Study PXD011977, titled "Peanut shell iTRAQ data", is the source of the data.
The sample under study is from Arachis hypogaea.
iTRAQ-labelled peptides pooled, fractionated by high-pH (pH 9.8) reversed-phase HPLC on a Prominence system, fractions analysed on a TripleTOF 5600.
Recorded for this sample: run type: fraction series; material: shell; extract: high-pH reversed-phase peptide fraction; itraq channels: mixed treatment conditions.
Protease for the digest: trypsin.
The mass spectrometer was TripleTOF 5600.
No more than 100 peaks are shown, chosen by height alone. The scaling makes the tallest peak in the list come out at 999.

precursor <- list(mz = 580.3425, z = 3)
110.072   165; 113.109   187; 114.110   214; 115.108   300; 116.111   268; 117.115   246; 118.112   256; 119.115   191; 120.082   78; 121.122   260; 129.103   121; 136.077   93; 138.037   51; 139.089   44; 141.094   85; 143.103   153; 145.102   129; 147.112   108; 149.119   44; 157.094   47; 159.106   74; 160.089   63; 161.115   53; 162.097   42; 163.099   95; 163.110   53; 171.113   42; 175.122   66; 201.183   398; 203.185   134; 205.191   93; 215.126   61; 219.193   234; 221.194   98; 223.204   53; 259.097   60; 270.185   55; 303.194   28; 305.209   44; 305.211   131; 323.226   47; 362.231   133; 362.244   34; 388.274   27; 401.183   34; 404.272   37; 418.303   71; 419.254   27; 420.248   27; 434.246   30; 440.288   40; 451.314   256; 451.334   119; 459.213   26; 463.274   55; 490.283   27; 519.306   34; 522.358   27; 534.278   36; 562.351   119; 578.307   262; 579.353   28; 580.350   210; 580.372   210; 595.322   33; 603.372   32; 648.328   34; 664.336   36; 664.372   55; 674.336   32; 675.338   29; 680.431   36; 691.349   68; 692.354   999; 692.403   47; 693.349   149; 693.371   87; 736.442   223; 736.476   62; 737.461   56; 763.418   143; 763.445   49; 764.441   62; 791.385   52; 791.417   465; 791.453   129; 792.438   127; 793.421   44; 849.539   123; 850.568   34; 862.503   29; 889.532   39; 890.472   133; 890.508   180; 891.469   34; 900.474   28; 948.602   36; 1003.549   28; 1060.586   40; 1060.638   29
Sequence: [+304.2054]-GTDNVVLGVEK[+304.2054]
Conf.: 0.99
Other contenders: -
PTMs: an iTRAQ 8-plex tag on the N-terminus and an iTRAQ 8-plex tag on K11
Chemical formula: C62[13C]14H131N19[15N]2O24
Mass error: -1.7 ppm
Residues whose order the peaks leave open: V9-E10
Interpreted peaks: 113.109 tag reporter, 114.110 tag reporter, 115.108 tag reporter, 116.111 tag reporter, 117.115 tag reporter, 118.112 tag reporter, 119.115 tag reporter, 121.122 tag reporter, 305.211 whole tag, 362.231 b1, 451.314 y1, 463.274 b2, 562.351 y2-H2O, 578.307 b3, 674.336 b4-H2O, 692.354 b4, 736.442 y4, 763.418 a5, 791.417 b5, 849.539 y5, 890.472 b6, 891.469 b6 13C, 948.602 y6, 1003.549 b7, 1060.586 b8